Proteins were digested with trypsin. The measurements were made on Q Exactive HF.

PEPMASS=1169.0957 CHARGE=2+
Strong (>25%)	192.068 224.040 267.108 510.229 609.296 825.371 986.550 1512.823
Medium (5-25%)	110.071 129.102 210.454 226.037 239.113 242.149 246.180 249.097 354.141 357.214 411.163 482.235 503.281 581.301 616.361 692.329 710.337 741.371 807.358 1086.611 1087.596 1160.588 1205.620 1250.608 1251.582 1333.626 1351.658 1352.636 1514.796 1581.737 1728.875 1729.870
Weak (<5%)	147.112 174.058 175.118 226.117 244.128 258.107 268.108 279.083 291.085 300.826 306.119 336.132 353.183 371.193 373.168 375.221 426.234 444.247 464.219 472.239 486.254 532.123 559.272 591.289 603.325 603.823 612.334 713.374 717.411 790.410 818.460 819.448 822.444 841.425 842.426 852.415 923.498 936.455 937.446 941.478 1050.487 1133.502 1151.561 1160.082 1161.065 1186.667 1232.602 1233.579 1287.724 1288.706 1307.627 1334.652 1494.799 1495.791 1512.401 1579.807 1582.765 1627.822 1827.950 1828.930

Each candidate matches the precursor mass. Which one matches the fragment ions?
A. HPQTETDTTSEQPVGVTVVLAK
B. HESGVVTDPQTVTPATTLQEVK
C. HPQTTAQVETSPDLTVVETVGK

(B)
Matched b and y ions stand at 3 for A, 24 for B and 2 for C.

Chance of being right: 99%
Fragment assignments:
825.371,b8
1512.823,y14
267.108,b2
510.229,b5
609.296,b6
986.550,y9
1087.596,y10
110.071,imm(H)
482.235,a5
1250.608,b12
1351.658,b13
239.113,a2
807.358,b8-H2O
503.281,y4
710.337,b7
246.180,y2
692.329,b7-H2O
1729.870,y16 13C
354.141,b3
581.301,a6
242.149,int(LQ)
1160.588,precursor-NH3++
1333.626,b13-H2O
1728.875,y16
616.361,y5
357.214,y3-H2O
249.097,b2-H2O
129.102,y1-H2O
411.163,b4
818.460,y7
717.411,y6
1186.667,y11
1232.602,b12-H2O
375.221,y3
591.289,b6-H2O
852.415,b17-H2O++
1287.724,y12
1495.791,y14-NH3
147.112,y1
486.254,y4-NH3
1050.487,b10
472.239,int(TLQE)
371.193,int(LQE)
612.334,int(PATTLQ)
1160.082,precursor-H2O++
244.128,int(SGV)
226.117,int(PQ)
1233.579,b12-NH3
353.183,int(LQE-H2O)
258.107,int(QE)
336.132,b3-H2O
1827.950,y17
426.234,int(PQTV)
1494.799,y14-H2O
1133.502,b11-H2O
444.247,int(TTLQ)
373.168,int(ESGV)